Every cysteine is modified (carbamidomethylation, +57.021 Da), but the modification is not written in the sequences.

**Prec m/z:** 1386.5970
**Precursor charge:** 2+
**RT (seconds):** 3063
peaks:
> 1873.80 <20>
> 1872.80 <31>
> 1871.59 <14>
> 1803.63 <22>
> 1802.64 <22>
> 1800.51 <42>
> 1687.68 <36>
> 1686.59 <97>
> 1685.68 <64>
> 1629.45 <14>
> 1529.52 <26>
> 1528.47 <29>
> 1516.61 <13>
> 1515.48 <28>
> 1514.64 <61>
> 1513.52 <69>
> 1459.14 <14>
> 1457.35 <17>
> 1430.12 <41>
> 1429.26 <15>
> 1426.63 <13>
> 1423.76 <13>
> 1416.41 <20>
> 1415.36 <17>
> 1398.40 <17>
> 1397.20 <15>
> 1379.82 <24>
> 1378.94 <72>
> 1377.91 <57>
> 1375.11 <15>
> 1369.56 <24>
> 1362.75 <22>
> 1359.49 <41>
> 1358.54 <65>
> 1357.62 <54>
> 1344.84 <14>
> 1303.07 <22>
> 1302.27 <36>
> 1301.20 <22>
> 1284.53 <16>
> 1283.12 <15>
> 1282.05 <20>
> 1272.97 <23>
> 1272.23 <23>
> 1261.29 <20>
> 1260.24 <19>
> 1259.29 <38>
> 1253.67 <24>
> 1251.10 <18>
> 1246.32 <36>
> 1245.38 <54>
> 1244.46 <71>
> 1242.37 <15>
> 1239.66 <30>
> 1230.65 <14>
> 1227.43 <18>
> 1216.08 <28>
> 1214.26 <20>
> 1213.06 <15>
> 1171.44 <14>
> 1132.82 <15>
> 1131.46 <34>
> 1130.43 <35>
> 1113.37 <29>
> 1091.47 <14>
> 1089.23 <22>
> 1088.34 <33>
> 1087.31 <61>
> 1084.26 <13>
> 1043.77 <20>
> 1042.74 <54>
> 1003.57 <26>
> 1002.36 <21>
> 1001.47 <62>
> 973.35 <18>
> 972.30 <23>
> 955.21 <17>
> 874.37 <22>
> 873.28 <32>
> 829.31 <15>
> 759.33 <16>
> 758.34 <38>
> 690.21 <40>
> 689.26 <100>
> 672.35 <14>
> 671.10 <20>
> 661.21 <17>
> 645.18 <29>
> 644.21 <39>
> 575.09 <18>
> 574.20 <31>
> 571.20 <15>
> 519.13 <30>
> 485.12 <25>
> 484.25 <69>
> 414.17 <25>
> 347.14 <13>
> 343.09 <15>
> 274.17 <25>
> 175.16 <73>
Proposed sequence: GIGDACDPDADGDGVLNEQDNCPLVR
Confidence: 99%
Next best: nothing close
PTMs: only the fixed ones
Precursor error: +1.1 ppm
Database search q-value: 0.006
Taxon: Sus scrofa
Fragment ions: 175.16 = y1, 274.17 = y2, 343.09 = b4, 414.17 = b5, 484.25 = y4, 485.12 = y4 M+1, 574.20 = b6, 644.21 = y5, 661.21 = a7, 671.10 = b7-H2O, 689.26 = b7, 690.21 = b7 M+1, 758.34 = y6, 759.33 = y6 M+1, 873.28 = y7, 874.37 = y7 M+1, 972.30 = b10, 973.35 = b10 M+1, 1001.47 = y8, 1002.36 = y8 M+1, 1042.74 = y19(2+), 1087.31 = b11, 1088.34 = b11 M+1, 1113.37 = y9-NH3, 1130.43 = y9, 1227.43 = y10-NH3, 1244.46 = y10, 1245.38 = y10 M+1, 1259.29 = b13, 1260.24 = b13 M+1, 1272.97 = y23(2+), 1357.62 = y11, 1358.54 = y25(2+), 1377.91 = p-H2O(2+), 1415.36 = b15, 1513.52 = y13, 1514.64 = y13 M+1, 1528.47 = b16, 1529.52 = b16 M+1, 1685.68 = y15, 1800.51 = y16, 1871.59 = y17

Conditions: Sample species: Sus scrofa domesticus. Porcine articular cartilage explants were injured (cut) or left uninjured and cultured to study how damaged cartilage surfaces integrate. Newly synthesized proteins were labelled by pulsed SILAC (heavy arginine and lysine for 7 days after a light pre-culture) and the integration tissue was analysed by proteomics. Explants homogenized in Tris with inhibitors, reduced with DTT, alkylated with iodoacetamide, GuHCl resuspension, trypsin digestion, C18 SPE; nanoLC on 50 cm EASY-Spray C18, 60 min gradient, Orbitrap Fusion Lumos DDA with CID ion-trap MS2. The peptides result from digestion with trypsin. Tandem mass spectra were obtained on Orbitrap Fusion Lumos by means of HCD fragmentation. Fragment m/z values are accurate only to about 0.5.